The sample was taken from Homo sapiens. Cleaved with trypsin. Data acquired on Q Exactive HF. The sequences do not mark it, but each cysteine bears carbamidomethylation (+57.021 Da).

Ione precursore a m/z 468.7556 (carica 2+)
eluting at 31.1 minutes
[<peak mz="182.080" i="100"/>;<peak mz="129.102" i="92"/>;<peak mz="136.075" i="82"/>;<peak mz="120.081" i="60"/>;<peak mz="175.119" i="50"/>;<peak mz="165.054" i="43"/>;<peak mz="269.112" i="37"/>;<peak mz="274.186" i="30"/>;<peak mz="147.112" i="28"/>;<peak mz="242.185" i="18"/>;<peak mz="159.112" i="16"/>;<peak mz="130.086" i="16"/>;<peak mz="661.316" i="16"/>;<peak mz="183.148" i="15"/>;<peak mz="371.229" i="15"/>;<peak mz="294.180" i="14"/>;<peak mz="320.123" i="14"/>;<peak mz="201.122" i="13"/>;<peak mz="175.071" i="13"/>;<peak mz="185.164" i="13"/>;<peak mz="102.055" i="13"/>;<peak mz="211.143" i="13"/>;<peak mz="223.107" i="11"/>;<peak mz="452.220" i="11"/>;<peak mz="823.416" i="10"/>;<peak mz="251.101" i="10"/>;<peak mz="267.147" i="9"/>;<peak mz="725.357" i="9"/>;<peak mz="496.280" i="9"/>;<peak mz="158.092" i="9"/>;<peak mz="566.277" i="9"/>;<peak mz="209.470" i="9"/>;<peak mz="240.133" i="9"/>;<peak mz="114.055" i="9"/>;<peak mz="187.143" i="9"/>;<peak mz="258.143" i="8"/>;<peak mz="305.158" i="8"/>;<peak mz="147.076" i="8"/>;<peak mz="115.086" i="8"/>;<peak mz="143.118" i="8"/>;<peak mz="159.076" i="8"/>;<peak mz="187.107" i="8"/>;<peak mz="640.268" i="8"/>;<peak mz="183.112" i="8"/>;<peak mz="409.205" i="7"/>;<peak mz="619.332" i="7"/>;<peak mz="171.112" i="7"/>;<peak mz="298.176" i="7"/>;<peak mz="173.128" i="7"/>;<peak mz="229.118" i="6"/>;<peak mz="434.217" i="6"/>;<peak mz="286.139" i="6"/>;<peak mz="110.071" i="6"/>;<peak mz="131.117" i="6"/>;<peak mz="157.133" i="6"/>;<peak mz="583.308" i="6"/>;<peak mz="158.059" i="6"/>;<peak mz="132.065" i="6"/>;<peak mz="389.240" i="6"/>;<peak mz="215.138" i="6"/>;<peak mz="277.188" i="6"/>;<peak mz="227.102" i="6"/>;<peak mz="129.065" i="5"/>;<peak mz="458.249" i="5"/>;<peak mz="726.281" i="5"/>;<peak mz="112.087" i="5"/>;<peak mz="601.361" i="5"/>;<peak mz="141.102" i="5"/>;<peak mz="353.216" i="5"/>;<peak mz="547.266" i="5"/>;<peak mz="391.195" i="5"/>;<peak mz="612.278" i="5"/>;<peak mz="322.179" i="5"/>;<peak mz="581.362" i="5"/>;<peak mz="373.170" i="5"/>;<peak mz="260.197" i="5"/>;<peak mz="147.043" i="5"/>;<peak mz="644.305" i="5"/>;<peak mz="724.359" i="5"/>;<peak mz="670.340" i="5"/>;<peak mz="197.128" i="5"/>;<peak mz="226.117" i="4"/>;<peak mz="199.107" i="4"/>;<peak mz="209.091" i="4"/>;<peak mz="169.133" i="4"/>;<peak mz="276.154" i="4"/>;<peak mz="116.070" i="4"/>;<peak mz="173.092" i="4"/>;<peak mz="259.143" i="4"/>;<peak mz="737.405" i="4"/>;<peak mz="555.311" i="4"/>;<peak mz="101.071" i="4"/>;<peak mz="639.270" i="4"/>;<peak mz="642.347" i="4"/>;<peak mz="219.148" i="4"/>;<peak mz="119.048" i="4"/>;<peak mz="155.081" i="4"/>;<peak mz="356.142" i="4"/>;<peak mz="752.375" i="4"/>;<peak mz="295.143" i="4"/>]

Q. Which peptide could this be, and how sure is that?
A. {"LKEPISSY": "confident, 98%"}

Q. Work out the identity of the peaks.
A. 182.080 is y1, 136.075 is imm(Y), 269.112 is y2, 242.185 is b2, 371.229 is b3, 102.055 is imm(E), 823.416 is y7, 251.101 is y2-H2O, 566.277 is y5, 298.176 is internal PIS, 353.216 is b3-H2O, 581.362 is b5, 356.142 is y3

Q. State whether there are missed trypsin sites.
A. Count: 1. Location: after K2.

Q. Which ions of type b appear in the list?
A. b2, b3 and b5.

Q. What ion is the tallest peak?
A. m/z 182.080 is labelled y1, which refers to the last residue (Y), charge 1+.